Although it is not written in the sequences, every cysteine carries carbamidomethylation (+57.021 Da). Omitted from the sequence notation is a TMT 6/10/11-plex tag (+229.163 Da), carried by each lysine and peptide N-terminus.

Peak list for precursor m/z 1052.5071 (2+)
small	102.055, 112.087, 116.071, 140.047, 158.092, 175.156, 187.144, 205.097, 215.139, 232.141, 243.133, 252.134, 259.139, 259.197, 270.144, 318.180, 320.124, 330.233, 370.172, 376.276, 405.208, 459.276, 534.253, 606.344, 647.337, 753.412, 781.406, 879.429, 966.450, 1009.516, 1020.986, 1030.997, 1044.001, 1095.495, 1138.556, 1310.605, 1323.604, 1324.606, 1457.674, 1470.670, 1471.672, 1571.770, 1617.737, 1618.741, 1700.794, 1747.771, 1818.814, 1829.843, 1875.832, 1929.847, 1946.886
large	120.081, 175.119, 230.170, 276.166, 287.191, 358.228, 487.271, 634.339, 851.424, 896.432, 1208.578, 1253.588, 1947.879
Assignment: GAEFFDIEDGFLEETR
Confidence in the match: 0.99
Other candidates: nothing close
Chemical formula: C92[13C]4H139N20[15N]O32
Monoisotopic mass: 2103.0000 Da
Matched intensity: 82%
Bonds covered: 15 of 15
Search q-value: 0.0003
Protein's organism: Nematostella vectensis
Measured neutral mass: 2103.000 Da
Stretches of unproven order: none
Peak annotations:
y1 +R: 175.119
y2 +T: 276.166
y3 +E: 405.208
y4 +E: 534.253
y5 +L: 647.337
y7 +GF: 851.424
y8 +D: 966.450
y9 +E: 1095.495
y10 +I: 1208.578
y11 +D: 1323.604
y12 +F: 1470.670
y13 +F: 1617.737
b1 +G: 287.191
b2 +A: 358.228
b3 +E: 487.271
b4 +F: 634.339
b5 +F: 781.406
b6 +D: 896.432
b7 +I: 1009.516
b8 +E: 1138.556
b9 +D: 1253.588
b10 +G: 1310.605
b11 +F: 1457.674
y1-NH3: 158.092
y2-NH3: 259.139
a1: 259.197
a2: 330.233
a3: 459.276
a4: 606.344
a5: 753.412
prec-NH3(2+): 1044.001
int(GF): 205.097
int(IE-CO): 215.139
int(IE): 243.133
int(GFL): 318.180
int(DGF): 320.124
immonium E: 102.055
immonium R-NH3: 112.087
immonium F: 120.081
whole tag: 230.170

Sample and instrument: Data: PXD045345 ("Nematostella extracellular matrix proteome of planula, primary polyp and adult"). Species: Nematostella vectensis. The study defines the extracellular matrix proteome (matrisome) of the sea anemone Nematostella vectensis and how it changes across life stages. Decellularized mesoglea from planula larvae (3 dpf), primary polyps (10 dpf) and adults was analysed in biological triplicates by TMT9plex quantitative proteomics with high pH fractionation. Recorded for this sample: material: decellularized mesoglea (extracellular matrix). Cleavage enzyme: trypsin. The mass spectrometer used for acquisition was Q Exactive.